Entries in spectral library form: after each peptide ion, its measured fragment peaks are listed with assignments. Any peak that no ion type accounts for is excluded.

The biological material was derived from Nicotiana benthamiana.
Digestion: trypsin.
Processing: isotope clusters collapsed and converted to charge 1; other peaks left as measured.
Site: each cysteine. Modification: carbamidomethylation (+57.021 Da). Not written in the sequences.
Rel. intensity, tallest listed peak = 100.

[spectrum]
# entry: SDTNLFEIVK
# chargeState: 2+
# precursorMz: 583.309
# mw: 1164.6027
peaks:
120.081: 23 F immonium
129.102: 21 y1-H2O+
130.086: 20 y1-NH3+
147.113: 54 y1+
175.071: 33 a2+
200.139: 17 internal NL-CO
203.066: 55 b2+
216.098: 21 internal TN
228.134: 9 internal NL
246.181: 29 y2+
304.114: 12 b3+
359.265: 21 y3+
390.202: 15 internal LFE
400.146: 9 b4-H2O+
488.308: 28 y4+
531.239: 10 b5+
635.376: 100 y5+
748.460: 69 y6+
862.503: 61 y7+
946.524: 9 y8-NH3+
963.551: 62 y8+
1060.566: 13 y9-H2O+
Chance of being right: 99%

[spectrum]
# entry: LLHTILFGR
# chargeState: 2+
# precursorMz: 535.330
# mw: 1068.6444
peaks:
110.071: 40 H immonium
120.081: 9 F immonium
175.119: 7 y1+
199.180: 15 a2+
227.175: 3 b2+
239.114: 8 internal HT
251.150: 5 internal LH
364.234: 17 b3+
379.209: 4 y3+
447.271: 2 b4-H2O+
465.282: 5 b4+
492.293: 13 y4+
605.376: 25 y5+
688.414: 4 y6-H2O+
706.424: 64 y6+
825.472: 73 y7-H2O+
843.483: 100 y7+
938.555: 13 y8-H2O+
956.567: 11 y8+
1069.647: 19 precursor+
Chance of being right: 99%

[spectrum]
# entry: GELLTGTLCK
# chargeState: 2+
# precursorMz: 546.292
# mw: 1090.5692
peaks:
129.102: 15 y1-H2O+
147.113: 10 y1+
159.076: 21 a2+
187.071: 53 b2+
199.180: 28 internal LL-CO
227.175: 15 internal LL
300.155: 50 b3+
307.143: 25 y2+
504.251: 24 y4-NH3+
578.296: 31 y5+
679.343: 100 y6+
792.427: 58 y7+
887.502: 11 y8-H2O+
905.513: 21 y8+
Chance of being right: 99%

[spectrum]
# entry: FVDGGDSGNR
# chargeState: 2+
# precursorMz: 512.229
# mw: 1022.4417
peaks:
112.087: 2 R-NH3 immonium
120.081: 54 F immonium
175.119: 11 y1+
219.149: 65 a2+
247.144: 12 b2+
433.214: 14 y4+
605.262: 3 y6+
662.284: 25 y7+
759.303: 3 y8-H2O+
760.289: 2 y8-NH3+
777.310: 100 y8+
876.380: 7 y9+
Chance of being right: 99%

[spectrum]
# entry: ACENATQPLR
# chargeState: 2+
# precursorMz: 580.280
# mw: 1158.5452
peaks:
102.055: 8 E immonium
133.043: 9 C(cam) immonium
175.119: 16 y1+
204.080: 19 a2+
232.075: 41 b2+
262.086: 4 internal CE-CO
288.203: 3 y2+
290.081: 10 internal CE
361.117: 8 b3+
368.229: 4 y3-NH3+
385.256: 56 y3+
404.123: 4 internal CEN
475.162: 5 b4+
513.314: 17 y4+
535.757: 4 y9-H2O++
546.197: 8 b5+
614.362: 47 y5+
685.398: 32 y6+
781.433: 3 y7-H2O+
782.416: 6 y7-NH3+
799.441: 64 y7+
910.473: 7 y8-H2O+
911.459: 14 y8-NH3+
928.484: 100 y8+
1071.494: 9 y9-NH3+
1088.513: 5 y9+
Chance of being right: 99%